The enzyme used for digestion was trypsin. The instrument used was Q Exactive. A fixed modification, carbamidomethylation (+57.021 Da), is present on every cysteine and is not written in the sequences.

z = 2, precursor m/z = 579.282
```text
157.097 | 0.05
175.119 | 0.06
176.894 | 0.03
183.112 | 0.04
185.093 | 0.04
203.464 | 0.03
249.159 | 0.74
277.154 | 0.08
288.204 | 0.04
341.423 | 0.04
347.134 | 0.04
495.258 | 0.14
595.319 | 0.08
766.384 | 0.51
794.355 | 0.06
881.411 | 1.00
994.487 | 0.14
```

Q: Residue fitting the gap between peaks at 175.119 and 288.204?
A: The step is 113.085; leucine or isoleucine (L/I) has residue mass 113.084 and matches it.

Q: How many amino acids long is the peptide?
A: 10 residues in total.

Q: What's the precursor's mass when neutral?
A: With 1.00728 as the proton mass, (m/z − 1.00728) × 2 = 1156.549 Da.

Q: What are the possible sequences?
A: YIDGNGYSLR, 0.99

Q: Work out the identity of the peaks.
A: y_1 = 175.119 | a_2 = 249.159 | b_2 = 277.154 | y_2 = 288.204 | y_5 = 595.319 | y_7 = 766.384 | y_8 = 881.411 | y_9 = 994.487

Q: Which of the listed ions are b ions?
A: b2.